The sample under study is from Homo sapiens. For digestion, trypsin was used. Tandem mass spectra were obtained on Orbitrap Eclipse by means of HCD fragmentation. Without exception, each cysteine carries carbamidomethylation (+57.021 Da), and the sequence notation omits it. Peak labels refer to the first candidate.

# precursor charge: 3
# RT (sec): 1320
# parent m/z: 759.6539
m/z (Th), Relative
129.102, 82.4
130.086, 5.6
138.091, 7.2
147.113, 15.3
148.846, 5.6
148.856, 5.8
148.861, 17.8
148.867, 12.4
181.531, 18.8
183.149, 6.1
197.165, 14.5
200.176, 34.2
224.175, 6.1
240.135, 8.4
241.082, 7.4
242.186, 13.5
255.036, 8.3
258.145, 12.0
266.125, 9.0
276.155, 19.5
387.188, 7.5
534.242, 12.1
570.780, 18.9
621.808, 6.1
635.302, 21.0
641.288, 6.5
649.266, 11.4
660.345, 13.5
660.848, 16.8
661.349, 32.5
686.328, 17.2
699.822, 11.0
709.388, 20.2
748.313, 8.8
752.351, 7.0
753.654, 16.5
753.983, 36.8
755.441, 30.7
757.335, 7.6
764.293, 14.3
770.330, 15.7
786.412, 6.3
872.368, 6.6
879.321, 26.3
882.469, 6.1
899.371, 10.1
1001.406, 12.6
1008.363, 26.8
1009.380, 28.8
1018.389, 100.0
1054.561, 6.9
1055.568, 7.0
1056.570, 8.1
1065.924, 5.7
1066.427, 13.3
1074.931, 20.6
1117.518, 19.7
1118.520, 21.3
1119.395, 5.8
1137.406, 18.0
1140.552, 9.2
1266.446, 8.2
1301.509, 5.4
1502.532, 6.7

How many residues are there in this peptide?
Number of residues: 18.

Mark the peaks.
y1-H2O 129.10, y1-NH3 130.09, y1 147.11, b2-H2O 224.18, b2 242.19, y2-H2O 258.15, y2 276.16, y3-H2O 387.19, y4 534.24, b9²⁺ 570.78, b10²⁺ 635.30, internal-PREEE 641.29, y5 649.27, b11²⁺ 699.82, precursor-H2O³⁺ 753.65, precursor-NH3³⁺ 753.98, b12²⁺ 757.34, y6 764.29, internal-PREEEE 770.33, b14²⁺ 872.37, y7 879.32, b7 882.47, b16²⁺ 1001.41, y8 1008.36, y16-H2O²⁺ 1009.38, y16²⁺ 1018.39, b17²⁺ 1065.92, y17-NH3²⁺ 1066.43, y17²⁺ 1074.93, y9-H2O 1119.40, y9 1137.41, b9 1140.55, y10 1266.45

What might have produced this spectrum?
#1 KLPREEEEEEEDDDEEEK, 0.99